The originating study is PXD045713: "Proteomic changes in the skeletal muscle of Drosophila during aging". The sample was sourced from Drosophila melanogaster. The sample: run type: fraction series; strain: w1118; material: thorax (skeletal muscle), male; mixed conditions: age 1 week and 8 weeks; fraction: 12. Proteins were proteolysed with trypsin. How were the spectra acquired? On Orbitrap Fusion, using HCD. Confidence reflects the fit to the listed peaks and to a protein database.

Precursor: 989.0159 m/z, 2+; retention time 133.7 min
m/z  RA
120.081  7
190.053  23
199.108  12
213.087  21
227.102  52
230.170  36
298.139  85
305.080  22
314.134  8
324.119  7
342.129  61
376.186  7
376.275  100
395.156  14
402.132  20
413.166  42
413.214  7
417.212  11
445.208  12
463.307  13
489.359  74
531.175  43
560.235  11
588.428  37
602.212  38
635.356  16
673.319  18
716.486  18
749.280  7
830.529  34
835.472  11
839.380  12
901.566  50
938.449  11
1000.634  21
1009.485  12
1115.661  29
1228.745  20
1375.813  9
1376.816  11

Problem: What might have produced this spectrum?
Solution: (+42.01)-M(+15.99)DPEAFLDVANQVIK(+229.16)
Est. probability: 99%
Lower-ranked matches: -

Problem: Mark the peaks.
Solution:
376.275	y1
489.359	y2
588.428	y3
716.486	y4
830.529	y5
901.566	y6
1000.634	y7
1115.661	y8
1228.745	y9
1375.813	y10
190.053	b1
305.080	b2
402.132	b3
531.175	b4
602.212	b5
749.280	b6
199.108	internal-PE-CO
213.087	internal-DP
227.102	internal-PE
298.139	internal-PEA
324.119	internal-DPE-H2O
342.129	internal-DPE
376.186	internal-FLD
413.166	internal-DPEA
413.214	internal-VANQ
445.208	internal-PEAF
673.319	internal-PEAFLD
120.081	imm. F
230.170	tag ion
1376.816	y10+i

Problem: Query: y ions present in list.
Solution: y1, y2, y3, y4, y5, y6, y7, y8, y9 and y10.

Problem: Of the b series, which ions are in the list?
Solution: b1, b2, b3, b4, b5 and b6.